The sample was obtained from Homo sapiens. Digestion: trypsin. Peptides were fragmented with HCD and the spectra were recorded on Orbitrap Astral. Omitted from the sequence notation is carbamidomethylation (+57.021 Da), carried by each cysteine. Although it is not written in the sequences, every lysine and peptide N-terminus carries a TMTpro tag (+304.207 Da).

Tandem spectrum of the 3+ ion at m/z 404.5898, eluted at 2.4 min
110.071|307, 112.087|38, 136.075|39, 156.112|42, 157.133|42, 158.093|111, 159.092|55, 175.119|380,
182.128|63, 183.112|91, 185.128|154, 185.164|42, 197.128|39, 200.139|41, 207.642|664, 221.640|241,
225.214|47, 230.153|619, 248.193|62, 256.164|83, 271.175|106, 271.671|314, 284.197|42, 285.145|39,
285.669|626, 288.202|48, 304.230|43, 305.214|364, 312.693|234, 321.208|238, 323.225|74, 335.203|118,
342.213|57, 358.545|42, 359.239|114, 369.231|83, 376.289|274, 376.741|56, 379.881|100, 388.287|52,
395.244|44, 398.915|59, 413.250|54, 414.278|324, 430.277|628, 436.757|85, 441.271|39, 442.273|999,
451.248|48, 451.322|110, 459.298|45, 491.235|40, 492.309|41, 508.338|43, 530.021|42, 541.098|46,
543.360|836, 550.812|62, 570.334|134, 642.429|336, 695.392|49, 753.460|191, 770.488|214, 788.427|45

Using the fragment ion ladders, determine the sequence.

Given a precursor m/z of 404.5898 and a charge of 3+, the neutral mass equals 1210.748 Da.

y ladder from the C-terminus, baseline water + proton = 19.018:
y1 175.119: +156.101 = R
y2 288.202: +113.083 = L/I
y3 359.239: +71.037 = A
y4 430.277: +71.038 = A
y5 543.360: +113.083 = L/I
y6 642.429: +99.069 = V
y7 770.488: +128.059 = Q
Interval from the last y ion to the full peptide (MH+): 441.27 = H with the terminal +304.21

The b series goes from the N-terminus, and its starting value is a proton (1.007):
b1 442.273: +441.266 = H with the terminal +304.21
b2 570.334: +128.061 = Q

matched_peptide = HQVLAALR; calculated_mass = 1210.747 Da. The ladders do not distinguish L from I.

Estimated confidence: 99%
Labelled peaks: 110.07 = imm(H) | 112.09 = imm(R-NH3) | 157.13 = internal-LA-CO | 158.09 = y1-NH3 | 175.12 = y1 | 185.13 = internal-LA | 221.64 = b1++ | 256.16 = internal-LAA | 271.18 = y2-NH3 | 284.20 = internal-VLA | 285.67 = b2++ | 288.20 = y2 | 305.21 = whole tag | 335.20 = b3++ | 342.21 = y3-NH3 | 359.24 = y3 | 398.92 = parent-NH3+++ | 413.25 = y4-NH3 | 414.28 = a1 | 430.28 = y4 | 442.27 = b1 | 543.36 = y5 | 570.33 = b2 | 642.43 = y6 | 753.46 = y7-NH3 | 770.49 = y7